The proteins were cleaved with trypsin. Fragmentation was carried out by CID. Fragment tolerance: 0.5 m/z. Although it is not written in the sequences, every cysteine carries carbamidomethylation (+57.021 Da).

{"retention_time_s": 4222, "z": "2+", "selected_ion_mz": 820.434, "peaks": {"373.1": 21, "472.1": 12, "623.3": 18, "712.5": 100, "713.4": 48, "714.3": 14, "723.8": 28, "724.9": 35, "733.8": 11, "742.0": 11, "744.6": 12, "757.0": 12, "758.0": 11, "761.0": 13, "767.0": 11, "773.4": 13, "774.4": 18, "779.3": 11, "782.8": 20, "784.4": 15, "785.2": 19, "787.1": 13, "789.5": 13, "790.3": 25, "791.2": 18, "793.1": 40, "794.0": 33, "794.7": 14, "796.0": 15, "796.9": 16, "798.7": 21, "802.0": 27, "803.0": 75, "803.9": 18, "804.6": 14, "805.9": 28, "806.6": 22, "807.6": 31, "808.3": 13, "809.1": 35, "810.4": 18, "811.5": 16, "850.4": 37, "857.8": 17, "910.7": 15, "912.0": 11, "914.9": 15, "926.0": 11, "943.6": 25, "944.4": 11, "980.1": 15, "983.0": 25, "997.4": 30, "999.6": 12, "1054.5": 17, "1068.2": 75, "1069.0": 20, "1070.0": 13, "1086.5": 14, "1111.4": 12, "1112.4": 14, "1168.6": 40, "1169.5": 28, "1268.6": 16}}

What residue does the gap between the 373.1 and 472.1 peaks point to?
Difference 99.0, in line with valine (V) (residue mass 99.1).

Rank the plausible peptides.
VCIVGGGFGGLYTALR
ID confidence: very strong
Other candidates: nothing close

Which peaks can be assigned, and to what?
623.3,y(5)
850.4,y(8)
997.4,y(9)
1054.5,y(10)
1111.4,y(11)
1168.6,y(12)
373.1,b(3)
472.1,b(4)
790.3,b(8)
1169.5,y(12) iso1

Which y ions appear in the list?
y5, y8, y9, y10, y11 and y12.